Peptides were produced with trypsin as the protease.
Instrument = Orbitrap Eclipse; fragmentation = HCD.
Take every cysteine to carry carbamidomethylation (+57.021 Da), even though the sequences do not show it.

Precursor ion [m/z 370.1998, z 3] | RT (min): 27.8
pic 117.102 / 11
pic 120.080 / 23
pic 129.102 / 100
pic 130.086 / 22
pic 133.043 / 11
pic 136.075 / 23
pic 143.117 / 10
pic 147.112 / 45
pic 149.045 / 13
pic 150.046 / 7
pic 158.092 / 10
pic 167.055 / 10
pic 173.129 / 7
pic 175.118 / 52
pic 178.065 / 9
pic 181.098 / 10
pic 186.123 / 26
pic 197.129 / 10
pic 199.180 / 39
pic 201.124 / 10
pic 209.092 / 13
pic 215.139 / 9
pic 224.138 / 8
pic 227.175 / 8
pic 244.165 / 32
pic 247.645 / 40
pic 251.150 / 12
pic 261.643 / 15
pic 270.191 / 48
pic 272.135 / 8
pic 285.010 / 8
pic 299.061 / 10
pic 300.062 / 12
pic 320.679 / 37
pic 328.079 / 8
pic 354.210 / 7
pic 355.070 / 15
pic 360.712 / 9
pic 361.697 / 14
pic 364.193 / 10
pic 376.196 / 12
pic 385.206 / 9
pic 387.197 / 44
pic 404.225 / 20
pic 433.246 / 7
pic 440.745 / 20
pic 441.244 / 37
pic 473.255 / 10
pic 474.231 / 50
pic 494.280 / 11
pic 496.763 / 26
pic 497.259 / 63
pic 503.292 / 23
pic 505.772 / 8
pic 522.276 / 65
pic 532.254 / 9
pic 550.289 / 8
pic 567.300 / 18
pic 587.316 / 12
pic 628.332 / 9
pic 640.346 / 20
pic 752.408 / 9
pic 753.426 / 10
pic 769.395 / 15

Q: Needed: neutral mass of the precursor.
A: 1107.578 Da, found by subtracting 1.00728 from the m/z and multiplying the difference by 3.

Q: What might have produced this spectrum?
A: DRLHISPDR
Certainty: almost certain

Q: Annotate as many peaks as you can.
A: 175.118 = y1; 387.197 = y3; 474.231 = y4; 587.316 = y5; 272.135 = b2; 522.276 = b4; 261.643 = b4^2; 361.697 = b6^2; 158.092 = y1-NH3; 494.280 = a4; 364.193 = prec-H2O^3

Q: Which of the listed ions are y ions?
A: y1, y3, y4 and y5.

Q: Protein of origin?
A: Macrophage migration inhibitory factor (Mif, G3HY08), residues 86 to 94.

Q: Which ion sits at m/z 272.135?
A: Peak m/z 272.135 -> b2: the first 2 residues (DR), charge 1+.

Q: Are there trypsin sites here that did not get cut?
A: 1, C-terminal to R2.